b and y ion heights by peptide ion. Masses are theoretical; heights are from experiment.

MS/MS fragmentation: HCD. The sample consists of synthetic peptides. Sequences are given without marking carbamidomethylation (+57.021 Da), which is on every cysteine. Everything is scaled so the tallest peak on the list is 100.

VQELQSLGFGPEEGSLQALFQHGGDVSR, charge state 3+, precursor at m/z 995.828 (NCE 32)
175.119 12 y1
228.134 93 b2
262.151 14 y2
357.177 100 b3
361.219 42 y3
364.178 4 y7²⁺
470.261 27 b4
476.246 5 y4
501.741 3 y9²⁺
533.268 16 y5
558.283 5 y10²⁺
590.289 70 y6
593.802 4 y11²⁺
598.320 9 b5
657.831 2 y12²⁺
685.352 8 b6
714.373 4 y13²⁺
727.348 75 y7
757.889 5 y14²⁺
786.400 17 y15²⁺
850.921 11 y16²⁺
855.407 48 y8
915.442 2 y17²⁺
963.969 50 y18²⁺
992.480 96 y19²⁺
1002.475 68 y9
1059.547 2 b10
1066.014 29 y20²⁺
1094.525 99 y21²⁺
1115.559 41 y10
1151.067 25 y22²⁺
1186.596 59 y11
1194.583 42 y23²⁺
1255.619 2 b24²⁺
1258.612 12 y24²⁺
1314.655 32 y12
1315.154 7 y25²⁺
1362.667 2 b26²⁺
1379.675 9 y26²⁺
1427.739 14 y13
1514.771 10 y14
1571.792 27 y15
1700.835 7 y16
1829.878 2 y17
1926.930 5 y18
1983.952 5 y19

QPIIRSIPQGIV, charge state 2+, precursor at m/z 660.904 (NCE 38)
118.086 20 y1
226.119 100 b2
231.170 20 y2
288.192 2 y3
339.203 26 b3
416.250 4 y4
435.264 17 y8²⁺
453.282 9 b8²⁺
513.303 41 y5
545.822 3 b10²⁺
548.348 9 y10²⁺
602.364 17 b11²⁺
608.388 5 b5
695.420 20 b6
808.504 19 b7
869.520 15 y8
905.557 14 b8
982.604 22 y9
1033.615 7 b9
1090.637 34 b10
1095.688 64 y10
1192.741 12 y11

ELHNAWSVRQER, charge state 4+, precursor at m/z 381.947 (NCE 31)
175.119 8 y1
283.140 1 b5²⁺
294.664 3 y4²⁺
304.162 1 y2
344.198 8 y5²⁺
365.189 1 b9³⁺
380.193 2 b3
387.714 100 y6²⁺
428.218 3 y10³⁺
432.220 5 y3
465.913 1 y11³⁺
480.754 16 y7²⁺
494.236 1 b4
516.273 3 y8²⁺
565.273 2 b5
573.294 5 y9²⁺
588.321 1 y4
641.824 1 y10²⁺

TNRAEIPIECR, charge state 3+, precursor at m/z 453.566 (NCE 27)
175.119 2 y1
186.603 1 b3²⁺
216.098 1 b2
222.122 1 b4²⁺
232.600 1 y3²⁺
286.643 10 b5²⁺
289.142 1 y4²⁺
335.150 12 y2
337.668 100 y5²⁺
343.185 4 b6²⁺
372.199 2 b3
391.711 8 b7²⁺
394.210 1 y6²⁺
443.236 3 b4
464.192 39 y3
572.279 97 b5
577.276 31 y4
629.322 2 y10²⁺
674.329 82 y5
685.363 53 b6
782.416 1 b7
787.413 1 y6
895.500 1 b8

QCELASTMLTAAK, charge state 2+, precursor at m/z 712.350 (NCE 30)
147.113 16 y1
218.150 15 y2
289.096 21 b2
289.187 19 y3
390.235 27 y4
418.139 16 b3
503.319 13 y5
531.223 5 b4
634.359 12 y6
648.320 2 y12²⁺
735.407 24 y7
822.439 81 y8
893.476 100 y9
1006.560 34 y10
1135.603 40 y11
1295.633 5 y12

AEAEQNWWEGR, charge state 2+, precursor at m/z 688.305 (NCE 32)
175.119 10 y1
201.087 100 b2
232.140 51 y2
272.124 29 b3
361.183 39 y3
367.174 1 y5²⁺
401.167 10 b4
488.225 3 y7²⁺
529.225 4 b5
547.262 65 y4
588.265 1 y9²⁺
643.268 2 b6
652.786 1 y10²⁺
733.342 42 y5
829.348 3 b7
847.385 55 y6
975.443 47 y7
1015.427 1 b8
1104.486 29 y8
1175.523 43 y9
1304.565 1 y10